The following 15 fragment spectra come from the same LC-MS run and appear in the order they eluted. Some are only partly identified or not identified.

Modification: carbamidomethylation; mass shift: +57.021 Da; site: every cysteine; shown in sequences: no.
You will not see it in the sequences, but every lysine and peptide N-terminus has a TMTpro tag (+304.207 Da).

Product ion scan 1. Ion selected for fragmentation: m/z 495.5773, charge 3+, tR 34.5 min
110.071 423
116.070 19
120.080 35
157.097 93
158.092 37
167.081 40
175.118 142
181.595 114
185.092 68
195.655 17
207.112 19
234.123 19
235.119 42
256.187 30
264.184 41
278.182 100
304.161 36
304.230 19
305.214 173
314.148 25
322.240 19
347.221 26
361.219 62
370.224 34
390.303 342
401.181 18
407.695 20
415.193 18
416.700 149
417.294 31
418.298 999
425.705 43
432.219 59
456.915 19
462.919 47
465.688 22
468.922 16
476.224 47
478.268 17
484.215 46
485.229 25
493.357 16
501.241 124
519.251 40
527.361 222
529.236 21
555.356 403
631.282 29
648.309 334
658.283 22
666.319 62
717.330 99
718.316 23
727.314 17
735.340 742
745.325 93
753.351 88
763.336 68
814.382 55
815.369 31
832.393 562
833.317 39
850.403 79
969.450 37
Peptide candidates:
  IHPS(ph)FSQER	75%
  IHPSFS(ph)QER	20%
Protein's organism: Mus musculus; Measured neutral mass: 1483.710 Da
Fragment assignments, taking the likeliest candidate: {"b1": 418.298, "y6-98": 735.340, "y7-98": 832.393, "H immonium": 110.071, "b2": 555.356, "a1": 390.303, "y5-18": 648.309, "a2": 527.361, "tag ion": 305.214, "y7-98^2": 416.700, "y1": 175.118, "y4-18": 501.241, "b2^2": 278.182, "b4-98^2": 361.219, "y5": 666.319, "y3": 432.219, "precursor-98^3": 462.919, "HP internal": 235.119, "y4": 519.251, "y6": 833.317, "y1-17": 158.092, "y8-98": 969.450, "y2": 304.161, "F immonium": 120.080, "y8-98^2": 485.229, "y7^2": 465.688, "y3-17": 415.193, "b6-98^2": 478.268}

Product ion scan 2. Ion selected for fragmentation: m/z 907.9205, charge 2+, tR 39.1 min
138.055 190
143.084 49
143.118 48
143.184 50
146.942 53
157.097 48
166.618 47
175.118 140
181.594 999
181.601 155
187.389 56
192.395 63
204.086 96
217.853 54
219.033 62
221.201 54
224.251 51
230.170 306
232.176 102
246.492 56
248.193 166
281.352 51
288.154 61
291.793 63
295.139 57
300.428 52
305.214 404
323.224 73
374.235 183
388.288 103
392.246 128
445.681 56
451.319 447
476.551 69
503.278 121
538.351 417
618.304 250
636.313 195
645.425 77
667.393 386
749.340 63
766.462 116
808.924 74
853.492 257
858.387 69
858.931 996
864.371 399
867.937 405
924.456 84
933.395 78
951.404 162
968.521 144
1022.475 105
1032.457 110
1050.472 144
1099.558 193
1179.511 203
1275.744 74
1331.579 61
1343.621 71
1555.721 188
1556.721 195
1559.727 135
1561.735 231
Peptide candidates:
  S(ph)EDMDSVESK	99%
Error: -2.1 ppm; Protein's organism: Mus musculus; Measured neutral mass: 1813.826 Da
Fragment assignments: {"precursor-98^2": 858.931, "y1": 451.319, "y2": 538.351, "tag ion": 305.214, "b5-98": 864.371, "y3": 667.393, "y5": 853.492, "b3-98": 618.304, "b8-98": 1179.511, "y7": 1099.558, "b6-98": 951.404, "b7-98": 1050.472, "y6": 968.521, "b2-98": 503.278, "y4": 766.462, "y9": 1343.621, "b4-98": 749.340}

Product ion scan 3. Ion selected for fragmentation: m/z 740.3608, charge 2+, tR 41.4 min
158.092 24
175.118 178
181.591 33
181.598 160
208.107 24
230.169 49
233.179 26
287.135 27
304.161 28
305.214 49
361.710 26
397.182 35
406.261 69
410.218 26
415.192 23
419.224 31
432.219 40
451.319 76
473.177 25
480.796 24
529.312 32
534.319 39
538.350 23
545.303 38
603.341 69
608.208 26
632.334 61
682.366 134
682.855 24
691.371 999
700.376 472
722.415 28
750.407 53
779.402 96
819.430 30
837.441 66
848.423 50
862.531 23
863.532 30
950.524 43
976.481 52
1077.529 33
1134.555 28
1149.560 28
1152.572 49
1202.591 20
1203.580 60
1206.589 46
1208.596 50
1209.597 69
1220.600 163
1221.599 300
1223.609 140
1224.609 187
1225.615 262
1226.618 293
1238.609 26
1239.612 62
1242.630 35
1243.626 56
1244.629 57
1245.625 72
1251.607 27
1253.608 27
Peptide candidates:
  TQS(ph)FSLQER	99%
Error: -1.4 ppm; Protein's organism: Mus musculus; Measured neutral mass: 1478.707 Da
Fragment assignments: {"precursor-98^2": 691.371, "y1": 175.118, "y6": 779.402, "b1": 406.261, "b3-98": 603.341, "b5-98": 837.441, "y5": 632.334, "b4-98": 750.407, "y8-98": 976.481, "y7-98": 848.423, "tag ion": 305.214, "b6-98": 950.524, "y3": 432.219, "b2": 534.319, "y4": 545.303, "y2": 304.161, "y2-17": 287.135, "y1-17": 158.092, "y3-17": 415.192}

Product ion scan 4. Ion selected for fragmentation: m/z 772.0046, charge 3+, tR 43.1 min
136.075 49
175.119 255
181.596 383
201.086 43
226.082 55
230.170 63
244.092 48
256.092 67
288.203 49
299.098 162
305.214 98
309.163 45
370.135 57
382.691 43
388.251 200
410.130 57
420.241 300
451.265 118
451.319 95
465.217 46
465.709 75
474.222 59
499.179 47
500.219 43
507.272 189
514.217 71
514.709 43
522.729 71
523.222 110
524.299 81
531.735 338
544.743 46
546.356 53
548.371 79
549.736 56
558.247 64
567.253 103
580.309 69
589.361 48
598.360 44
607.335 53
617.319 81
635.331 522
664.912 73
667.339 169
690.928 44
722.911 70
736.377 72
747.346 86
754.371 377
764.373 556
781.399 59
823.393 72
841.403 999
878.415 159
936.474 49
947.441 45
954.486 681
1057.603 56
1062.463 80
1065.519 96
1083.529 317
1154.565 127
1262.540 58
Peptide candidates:
  DSQENS(ph)DAELSSSEYIR	99%
Error: -2.2 ppm; Protein's organism: Mus musculus; Measured neutral mass: 2312.992 Da
Fragment assignments: {"y7": 841.403, "y8": 954.486, "b4": 764.373, "b3": 635.331, "y6": 754.371, "y9": 1083.529, "b1": 420.241, "y1": 175.119, "b2": 507.272, "y5": 667.339, "b5": 878.415, "y10": 1154.565, "y3": 451.265, "tag ion": 305.214, "y9-18": 1065.519, "b4-17": 747.346, "b3-18": 617.319, "b7-98": 1062.463, "y7-18": 823.393, "a4": 736.377, "y4": 580.309, "b9-98": 1262.540, "EN-18 internal": 226.082, "a3": 607.335, "y8-18": 936.474, "y2": 288.203, "Y immonium": 136.075, "EN internal": 244.092, "b6-98": 947.441, "AE internal": 201.086}

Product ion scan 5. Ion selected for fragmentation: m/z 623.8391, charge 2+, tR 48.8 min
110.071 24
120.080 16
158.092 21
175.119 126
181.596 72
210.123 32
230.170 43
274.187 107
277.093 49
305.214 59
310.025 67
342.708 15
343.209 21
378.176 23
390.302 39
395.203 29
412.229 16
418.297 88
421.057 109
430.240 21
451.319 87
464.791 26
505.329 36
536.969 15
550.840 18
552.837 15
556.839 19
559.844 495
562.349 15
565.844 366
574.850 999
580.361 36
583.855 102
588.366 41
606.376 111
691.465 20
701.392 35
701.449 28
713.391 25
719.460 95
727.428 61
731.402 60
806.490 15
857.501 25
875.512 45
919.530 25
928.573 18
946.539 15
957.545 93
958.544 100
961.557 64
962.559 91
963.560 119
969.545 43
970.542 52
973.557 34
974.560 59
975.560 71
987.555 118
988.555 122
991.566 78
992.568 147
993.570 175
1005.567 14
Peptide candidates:
  ISTISS(ph)VR	98%
Error: -1.5 ppm; Protein's organism: Mus musculus; Measured neutral mass: 1245.664 Da
Fragment assignments: {"precursor-98^2": 574.850, "y1": 175.119, "b3": 606.376, "y2": 274.187, "b4": 719.460, "b1": 418.297, "y7-98": 731.402, "tag ion": 305.214, "b6-98": 875.512, "b3-18": 588.366, "a1": 390.302, "b2": 505.329, "b4-18": 701.449, "y3-98": 343.209, "y1-17": 158.092, "y4-98": 430.240, "a4": 691.465, "b5": 806.490}

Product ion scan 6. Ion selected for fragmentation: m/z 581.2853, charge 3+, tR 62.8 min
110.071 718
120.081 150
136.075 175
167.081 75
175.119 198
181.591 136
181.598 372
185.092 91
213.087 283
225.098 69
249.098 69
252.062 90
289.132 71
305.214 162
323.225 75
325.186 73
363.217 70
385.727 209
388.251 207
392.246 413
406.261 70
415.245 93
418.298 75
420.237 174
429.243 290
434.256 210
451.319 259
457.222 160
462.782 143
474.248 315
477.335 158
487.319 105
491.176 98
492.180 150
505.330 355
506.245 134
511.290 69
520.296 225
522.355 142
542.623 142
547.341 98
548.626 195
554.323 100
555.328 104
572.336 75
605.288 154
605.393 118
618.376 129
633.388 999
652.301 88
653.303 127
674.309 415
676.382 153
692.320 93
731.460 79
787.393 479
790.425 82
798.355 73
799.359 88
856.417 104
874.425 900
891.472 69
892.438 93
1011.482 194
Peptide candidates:
  SIQHSIS(ph)MPAMR	95%
Error: -2.1 ppm; Measured neutral mass: 1740.834 Da
Fragment assignments: {"b3": 633.388, "y8-98": 874.425, "H immonium": 110.071, "y7-98": 787.393, "y6-98": 674.309, "b1": 392.246, "b2": 505.330, "y4": 474.248, "b5^2": 429.243, "b7-98^2": 520.296, "b4^2": 385.727, "y1": 175.119, "precursor-98^3": 548.626, "y9-98": 1011.482, "b5-18^2": 420.237, "tag ion": 305.214, "y4-17": 457.222, "a2": 477.335, "y5": 605.288, "y9-98^2": 506.245, "a3": 605.393, "b2-18": 487.319, "y2-17": 289.132, "HS internal": 225.098}

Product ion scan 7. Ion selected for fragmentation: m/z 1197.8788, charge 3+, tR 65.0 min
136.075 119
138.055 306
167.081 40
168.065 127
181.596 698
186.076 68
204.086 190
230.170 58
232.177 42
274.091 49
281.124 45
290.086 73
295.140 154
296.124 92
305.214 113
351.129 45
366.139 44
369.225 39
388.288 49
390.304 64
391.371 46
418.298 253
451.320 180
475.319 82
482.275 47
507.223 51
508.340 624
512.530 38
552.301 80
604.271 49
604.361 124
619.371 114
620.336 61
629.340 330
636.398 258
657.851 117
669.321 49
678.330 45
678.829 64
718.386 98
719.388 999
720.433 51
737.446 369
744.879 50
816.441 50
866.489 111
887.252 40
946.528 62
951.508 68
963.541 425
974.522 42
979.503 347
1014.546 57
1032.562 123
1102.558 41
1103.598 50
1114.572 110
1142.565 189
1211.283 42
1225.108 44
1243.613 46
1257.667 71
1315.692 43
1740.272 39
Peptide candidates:
  LGEDPYYTENGGGQGYSSGPGAS(ph)PETQGK	99%
Error: -5.3 ppm; Protein's organism: Mus musculus; Measured neutral mass: 3590.615 Da
Fragment assignments: {"b4": 719.388, "y2": 508.340, "y6": 963.541, "y4": 737.446, "b6": 979.503, "y10-98^2": 629.340, "y3": 636.398, "b1": 418.298, "b7": 1142.565, "y1": 451.320, "b3": 604.361, "y7-98": 1032.562, "Y immonium": 136.075, "y11-98^2": 657.851, "y3-17": 619.371, "tag ion": 305.214, "y5": 866.489, "a7": 1114.572, "b2": 475.319, "y8-98^2": 552.301, "y10-98": 1257.667, "a6": 951.508, "y10^2+i": 678.829, "a1": 390.304, "y13-98^2": 744.879, "b5": 816.441, "y8-98": 1103.598, "y10-18^2": 669.321, "y6^2": 482.275, "b8": 1243.613, "y10^2": 678.330, "y4^2": 369.225}

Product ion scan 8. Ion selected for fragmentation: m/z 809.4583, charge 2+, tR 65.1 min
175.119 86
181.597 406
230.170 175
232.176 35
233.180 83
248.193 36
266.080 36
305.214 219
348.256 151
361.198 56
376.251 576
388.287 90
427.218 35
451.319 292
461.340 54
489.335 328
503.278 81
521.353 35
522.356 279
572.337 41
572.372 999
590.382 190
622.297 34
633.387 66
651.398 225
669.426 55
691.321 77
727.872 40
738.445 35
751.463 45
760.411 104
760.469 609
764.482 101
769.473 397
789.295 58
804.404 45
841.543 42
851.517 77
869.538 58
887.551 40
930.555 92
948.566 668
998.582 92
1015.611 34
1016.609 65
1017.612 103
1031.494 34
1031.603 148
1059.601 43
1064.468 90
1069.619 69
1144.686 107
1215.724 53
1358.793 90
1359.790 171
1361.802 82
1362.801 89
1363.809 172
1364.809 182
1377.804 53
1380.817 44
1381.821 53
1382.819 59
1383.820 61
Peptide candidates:
  ALT(ph)PSIEAK	99%
Error: -0.9 ppm; Protein's organism: Mus musculus; Measured neutral mass: 1616.902 Da
Fragment assignments: {"b3-98": 572.372, "y6": 948.566, "precursor-98^2": 760.469, "b1": 376.251, "b2": 489.335, "y1": 451.319, "y2": 522.356, "y3": 651.398, "tag ion": 305.214, "a1": 348.256, "y7-98": 1031.603, "y8-98": 1144.686, "y4": 764.482, "b7-98": 998.582, "y6-18": 930.555, "y5": 851.517, "b8-98": 1069.619, "y3-18": 633.387, "b6-98": 869.538, "b4-98": 669.426, "a2": 461.340, "PSIE internal": 427.218}

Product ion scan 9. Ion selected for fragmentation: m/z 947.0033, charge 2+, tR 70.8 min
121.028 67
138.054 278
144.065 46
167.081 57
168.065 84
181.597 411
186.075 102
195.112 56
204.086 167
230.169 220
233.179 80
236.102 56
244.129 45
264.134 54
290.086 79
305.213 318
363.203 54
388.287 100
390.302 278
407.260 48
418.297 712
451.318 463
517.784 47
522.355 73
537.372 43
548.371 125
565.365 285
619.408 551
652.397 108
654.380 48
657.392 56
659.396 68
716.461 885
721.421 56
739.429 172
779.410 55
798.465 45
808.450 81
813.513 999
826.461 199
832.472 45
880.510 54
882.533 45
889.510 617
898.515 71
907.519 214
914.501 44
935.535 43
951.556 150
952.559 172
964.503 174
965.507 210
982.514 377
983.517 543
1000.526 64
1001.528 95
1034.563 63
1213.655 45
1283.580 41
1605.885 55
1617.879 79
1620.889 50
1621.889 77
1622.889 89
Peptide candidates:
  LFSSSSS(ph)PPPAK	95%
  LFSSSS(ph)SPPPAK	5%
Error: -1.1 ppm; Protein's organism: Mus musculus; Measured neutral mass: 1891.992 Da
Fragment assignments, taking the likeliest candidate: {"y5": 813.513, "y4": 716.461, "b1": 418.297, "y3": 619.408, "y1": 451.318, "b7-98": 982.514, "tag ion": 305.213, "b2": 565.365, "a1": 390.302, "b5": 826.461, "b4": 739.429, "b3": 652.397, "b5-18": 808.450, "y2": 522.355, "PP internal": 195.112, "b4-18": 721.421, "PPPA internal": 363.203, "a5": 798.465, "y6-98": 882.533, "a2": 537.372}

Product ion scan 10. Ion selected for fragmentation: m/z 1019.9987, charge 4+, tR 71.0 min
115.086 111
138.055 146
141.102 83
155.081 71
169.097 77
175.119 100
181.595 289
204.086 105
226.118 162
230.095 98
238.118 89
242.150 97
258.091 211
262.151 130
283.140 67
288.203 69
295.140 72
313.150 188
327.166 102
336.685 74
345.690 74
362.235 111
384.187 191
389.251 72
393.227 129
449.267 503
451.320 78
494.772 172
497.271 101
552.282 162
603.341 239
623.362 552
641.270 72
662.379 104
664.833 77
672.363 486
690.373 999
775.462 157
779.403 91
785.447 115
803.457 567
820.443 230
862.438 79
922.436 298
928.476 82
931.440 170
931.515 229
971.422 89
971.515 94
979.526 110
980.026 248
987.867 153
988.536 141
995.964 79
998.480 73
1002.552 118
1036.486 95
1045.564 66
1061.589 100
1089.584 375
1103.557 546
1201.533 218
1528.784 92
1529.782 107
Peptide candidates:
  GSPGSIQGTPCPGTQLGPQPAASPSQLPADQS(ph)PHTLR	90%
Error: -2.2 ppm; Protein's organism: Mus musculus; Measured neutral mass: 4075.966 Da
Fragment assignments: {"b5": 690.373, "b6": 803.457, "y5": 623.362, "y10-98": 1103.557, "b2": 449.267, "b5-18": 672.363, "b9": 1089.584, "b4": 603.341, "y7-98": 820.443, "b7": 931.515, "y10": 1201.533, "PC internal": 258.091, "QGTP internal": 384.187, "PSQ internal": 313.150, "PQ internal": 226.118, "y10-98^2": 552.282, "a6": 775.462, "b8": 988.536, "b6-18": 785.447, "b1": 362.235, "y14-98+i": 1529.782, "a5": 662.379, "PAAS internal": 327.166, "PGTQL internal": 497.271, "a9": 1061.589, "y1": 175.119, "PC-28 internal": 230.095, "IQ internal": 242.150, "b8-17": 971.515, "y14-98": 1528.784, "PA-28 internal": 141.102, "PA internal": 169.097, "PSQ-18 internal": 295.140, "y3": 389.251, "PCPGTQ internal": 641.270, "PG internal": 155.081, "y2": 288.203, "GPQ internal": 283.140}

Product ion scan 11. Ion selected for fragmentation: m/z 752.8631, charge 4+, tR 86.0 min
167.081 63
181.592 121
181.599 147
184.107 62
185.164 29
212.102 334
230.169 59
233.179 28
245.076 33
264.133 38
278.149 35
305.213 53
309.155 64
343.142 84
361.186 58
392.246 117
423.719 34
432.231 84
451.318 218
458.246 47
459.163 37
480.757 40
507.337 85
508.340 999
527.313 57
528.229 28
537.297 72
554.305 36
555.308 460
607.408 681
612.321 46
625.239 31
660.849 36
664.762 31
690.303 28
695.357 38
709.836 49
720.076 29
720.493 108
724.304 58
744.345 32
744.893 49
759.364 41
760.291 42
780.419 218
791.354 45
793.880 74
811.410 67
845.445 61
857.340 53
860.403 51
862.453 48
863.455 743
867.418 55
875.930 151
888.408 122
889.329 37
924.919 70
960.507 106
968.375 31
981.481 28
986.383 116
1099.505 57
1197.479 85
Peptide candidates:
  SYPQT(ph)PPPS(ph)PSVDEPNMLVGK	85%
  SYPQT(ph)PPPSPS(ph)VDEPNMLVGK	5%
Error: -2.2 ppm; Protein's organism: Mus musculus; Measured neutral mass: 3007.423 Da
Fragment assignments, taking the likeliest candidate: {"y2": 508.340, "b5-98": 863.455, "y3": 607.408, "b2": 555.308, "PN internal": 212.102, "b4": 780.419, "y1": 451.318, "b1": 392.246, "y4": 720.493, "b6-98": 960.507, "PNM internal": 343.142, "b2-18": 537.297, "PN-28 internal": 184.107, "a2": 527.313, "tag ion": 305.213, "PPPS(ph) internal": 459.163, "DE internal": 245.076, "PSVDE internal": 528.229}

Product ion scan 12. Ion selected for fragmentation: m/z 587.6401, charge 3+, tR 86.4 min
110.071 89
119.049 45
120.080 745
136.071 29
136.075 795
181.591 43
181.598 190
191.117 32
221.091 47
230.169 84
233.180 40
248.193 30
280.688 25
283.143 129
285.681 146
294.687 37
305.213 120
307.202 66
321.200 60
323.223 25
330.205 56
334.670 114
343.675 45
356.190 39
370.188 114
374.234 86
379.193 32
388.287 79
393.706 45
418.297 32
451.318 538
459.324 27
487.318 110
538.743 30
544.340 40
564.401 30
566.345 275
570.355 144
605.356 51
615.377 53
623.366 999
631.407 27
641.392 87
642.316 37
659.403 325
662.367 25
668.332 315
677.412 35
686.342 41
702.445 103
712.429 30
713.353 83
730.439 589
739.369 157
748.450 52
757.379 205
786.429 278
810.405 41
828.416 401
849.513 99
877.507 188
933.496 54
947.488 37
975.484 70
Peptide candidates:
  S(ph)LTAAFYGDK	99%
Error: -3.3 ppm; Protein's organism: Mus musculus; Measured neutral mass: 1759.898 Da
Fragment assignments: {"y3": 623.366, "Y immonium": 136.075, "F immonium": 120.080, "b5-98": 730.439, "y1": 451.318, "b5": 828.416, "b4-98": 659.403, "b3-18": 668.332, "y4": 786.429, "y2": 566.345, "b4": 757.379, "b6-98": 877.507, "b4-18": 739.369, "tag ion": 305.213, "b2-98": 487.318, "b6": 975.484, "y5": 933.496, "y3-18": 605.356, "YG internal": 221.091, "b5-18": 810.405, "b3": 686.342, "a6": 947.488}

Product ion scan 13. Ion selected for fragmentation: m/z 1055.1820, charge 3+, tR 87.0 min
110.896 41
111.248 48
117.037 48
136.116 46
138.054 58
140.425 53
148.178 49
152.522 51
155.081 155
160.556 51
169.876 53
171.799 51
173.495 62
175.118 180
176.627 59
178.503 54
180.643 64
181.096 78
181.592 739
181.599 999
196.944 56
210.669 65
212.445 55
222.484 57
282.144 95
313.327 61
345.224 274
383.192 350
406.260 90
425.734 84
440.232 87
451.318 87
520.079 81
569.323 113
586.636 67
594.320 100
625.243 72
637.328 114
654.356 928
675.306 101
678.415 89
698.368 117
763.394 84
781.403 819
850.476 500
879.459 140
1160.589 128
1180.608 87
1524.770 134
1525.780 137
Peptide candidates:
  TYET(ph)PPPSPGLDPTFSNQPVPPDAVR	85%
  TYETPPPS(ph)PGLDPTFSNQPVPPDAVR	5%
Error: +0.2 ppm; Protein's organism: Mus musculus; Measured neutral mass: 3162.524 Da
Fragment assignments, taking the likeliest candidate: {"y6": 654.356, "b4-98": 781.403, "y8": 850.476, "PGLD internal": 383.192, "y3": 345.224, "y1": 175.118, "PG internal": 155.081, "y14+i": 1525.780, "y14": 1524.770, "b3": 698.368, "y6-17": 637.328, "b2": 569.323, "PTFSNQ internal": 675.306, "PPS internal": 282.144, "b1": 406.260}

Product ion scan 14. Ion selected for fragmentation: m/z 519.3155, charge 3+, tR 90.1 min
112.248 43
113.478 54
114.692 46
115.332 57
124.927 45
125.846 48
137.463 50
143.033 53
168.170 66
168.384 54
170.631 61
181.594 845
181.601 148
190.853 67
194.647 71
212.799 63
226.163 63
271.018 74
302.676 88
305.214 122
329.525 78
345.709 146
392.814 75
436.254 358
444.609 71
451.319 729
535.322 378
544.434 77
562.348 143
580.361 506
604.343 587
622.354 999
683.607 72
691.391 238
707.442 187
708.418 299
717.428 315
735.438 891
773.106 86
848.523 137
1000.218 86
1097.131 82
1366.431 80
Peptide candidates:
  MVSLLQEK	99%
Error: -3.4 ppm; Measured neutral mass: 1554.925 Da
Fragment assignments: {"b3": 622.354, "b4": 735.438, "y1": 451.319, "b3-18": 604.343, "y2": 580.361, "b2": 535.322, "b1": 436.254, "b4-18": 717.428, "y3": 708.418, "y3-17": 691.391, "a4": 707.442, "y3-18^2": 345.709, "y2-18": 562.348, "b5": 848.523, "tag ion": 305.214, "y1^2": 226.163}

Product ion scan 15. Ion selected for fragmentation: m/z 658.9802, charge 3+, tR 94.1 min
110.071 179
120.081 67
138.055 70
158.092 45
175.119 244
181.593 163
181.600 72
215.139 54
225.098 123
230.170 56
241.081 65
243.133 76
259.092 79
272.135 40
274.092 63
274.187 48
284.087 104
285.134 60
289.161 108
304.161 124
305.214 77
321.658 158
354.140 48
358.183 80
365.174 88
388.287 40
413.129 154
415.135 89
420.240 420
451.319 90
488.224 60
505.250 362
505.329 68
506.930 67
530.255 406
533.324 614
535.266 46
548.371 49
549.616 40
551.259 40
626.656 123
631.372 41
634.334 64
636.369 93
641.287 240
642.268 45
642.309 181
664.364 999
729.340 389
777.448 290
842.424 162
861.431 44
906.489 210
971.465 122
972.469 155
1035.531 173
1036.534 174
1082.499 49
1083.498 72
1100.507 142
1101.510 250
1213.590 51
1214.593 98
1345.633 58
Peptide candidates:
  DIMIEELSHFS(ph)NR	99%
Error: -2.8 ppm; Protein's organism: Mus musculus; Measured neutral mass: 1973.919 Da
Fragment assignments: {"b3": 664.364, "b2": 533.324, "b1": 420.240, "y6-98": 729.340, "y4-98": 505.250, "b4": 777.448, "y1": 175.119, "b5": 906.489, "y5-98": 642.309, "H immonium": 110.071, "b6+i": 1036.534, "b6": 1035.531, "y7-98": 842.424, "y5-98^2": 321.658, "y9-98": 1100.507, "SH internal": 225.098, "y8-98": 971.465, "y2": 289.161, "a3": 636.369, "y6-98^2": 365.174, "y3-98": 358.183, "EE internal": 259.092, "tag ion": 305.214, "IE internal": 243.133, "a2": 505.329, "F immonium": 120.081, "EE-18 internal": 241.081, "HF internal": 285.134, "IE-28 internal": 215.139, "y10-98": 1213.590, "y1-17": 158.092, "y2-17": 272.135}

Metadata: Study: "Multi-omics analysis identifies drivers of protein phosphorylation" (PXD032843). Material from Mus musculus was analysed. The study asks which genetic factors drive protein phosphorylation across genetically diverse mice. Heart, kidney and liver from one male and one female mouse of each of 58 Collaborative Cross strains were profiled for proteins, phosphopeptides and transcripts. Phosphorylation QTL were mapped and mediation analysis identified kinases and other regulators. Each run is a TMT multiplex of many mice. Conditions of this sample: strain: Collaborative Cross strains (mixed in multiplex); material: heart; treatment: fasted 6 hours; extract: Fe-NTA phosphopeptide enrichment; multiplexed samples: male and female mice of 58 Collaborative Cross strains plus pooled reference. Cleavage enzyme: trypsin. Ions fragmented via HCD.